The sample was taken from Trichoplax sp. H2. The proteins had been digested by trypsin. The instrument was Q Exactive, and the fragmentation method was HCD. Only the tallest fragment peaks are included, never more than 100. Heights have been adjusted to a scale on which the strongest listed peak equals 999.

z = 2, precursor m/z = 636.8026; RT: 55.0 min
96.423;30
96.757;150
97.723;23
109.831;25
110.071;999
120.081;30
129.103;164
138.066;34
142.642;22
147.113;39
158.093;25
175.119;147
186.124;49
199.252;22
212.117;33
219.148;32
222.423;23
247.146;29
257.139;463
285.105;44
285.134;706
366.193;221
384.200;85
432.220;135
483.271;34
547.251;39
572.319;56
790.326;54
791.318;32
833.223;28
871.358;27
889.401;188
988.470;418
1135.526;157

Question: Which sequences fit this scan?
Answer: HFVVNEDQER
Posterior probability: 99%

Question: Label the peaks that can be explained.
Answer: 110.07 -> H immonium, 120.08 -> F immonium, 158.09 -> y1-NH3, 175.12 -> y1, 219.15 -> int(FV-CO), 247.15 -> int(FV), 257.14 -> a2, 285.13 -> b2, 366.19 -> b3-H2O, 384.20 -> b3, 432.22 -> y3, 483.27 -> b4, 547.25 -> y4, 790.33 -> y6, 889.40 -> y7, 988.47 -> y8, 1135.53 -> y9

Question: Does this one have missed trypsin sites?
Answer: No missed cleavages.

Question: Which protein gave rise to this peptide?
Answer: UDP-glucose:glycoprotein glucosyltransferase 1 (TRIADDRAFT_52234, B3RM47, Trichoplax adhaerens), residues 213 to 222.

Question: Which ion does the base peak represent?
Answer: m/z 110.071 represents H immonium, namely the immonium ion of histidine.